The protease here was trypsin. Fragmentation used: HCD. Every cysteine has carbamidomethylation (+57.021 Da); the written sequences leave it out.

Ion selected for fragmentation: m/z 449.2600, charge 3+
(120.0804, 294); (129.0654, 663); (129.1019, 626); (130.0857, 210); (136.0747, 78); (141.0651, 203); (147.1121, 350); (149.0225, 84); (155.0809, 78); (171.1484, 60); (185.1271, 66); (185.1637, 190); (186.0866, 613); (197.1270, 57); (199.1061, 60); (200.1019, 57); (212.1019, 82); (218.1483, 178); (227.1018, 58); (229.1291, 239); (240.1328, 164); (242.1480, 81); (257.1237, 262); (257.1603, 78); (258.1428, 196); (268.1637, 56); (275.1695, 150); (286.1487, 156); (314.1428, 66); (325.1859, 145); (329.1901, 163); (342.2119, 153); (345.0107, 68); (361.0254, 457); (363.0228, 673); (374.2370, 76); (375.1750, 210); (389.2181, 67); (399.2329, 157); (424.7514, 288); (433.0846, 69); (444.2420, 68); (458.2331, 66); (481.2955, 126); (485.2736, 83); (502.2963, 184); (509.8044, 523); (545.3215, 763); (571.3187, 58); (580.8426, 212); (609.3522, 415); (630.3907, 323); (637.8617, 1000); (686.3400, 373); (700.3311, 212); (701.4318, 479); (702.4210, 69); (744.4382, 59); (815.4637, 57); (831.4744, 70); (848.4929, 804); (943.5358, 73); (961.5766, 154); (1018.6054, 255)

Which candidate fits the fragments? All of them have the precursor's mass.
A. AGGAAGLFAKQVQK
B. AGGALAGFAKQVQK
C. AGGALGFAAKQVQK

Answer: A
In terms of matched b and y ions, the counts are 19 for A, 15 for B and 13 for C.

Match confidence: high, 90%
Assignments: F immonium at 120.0804, b2 at 129.0654, y1-H2O at 129.1019, y1-NH3 at 130.0857, y1 at 147.1121, b3 at 186.0866, int GAA at 200.1019, a4 at 229.1291, int AGL at 242.1480, b4 at 257.1237, y2-H2O at 257.1603, y2-NH3 at 258.1428, y2 at 275.1695, y3 at 374.2370, int AGLF at 389.2181, y7 2+ at 424.7514, y8 2+ at 481.2955, y4-NH3 at 485.2736, y4 at 502.2963, y9 2+ at 509.8044, y10 2+ at 545.3215, y11 2+ at 580.8426, y12 2+ at 609.3522, y5 at 630.3907, y13 2+ at 637.8617, y6 at 701.4318, y7-NH3 at 831.4744, y7 at 848.4929, y8 at 961.5766, y9 at 1018.6054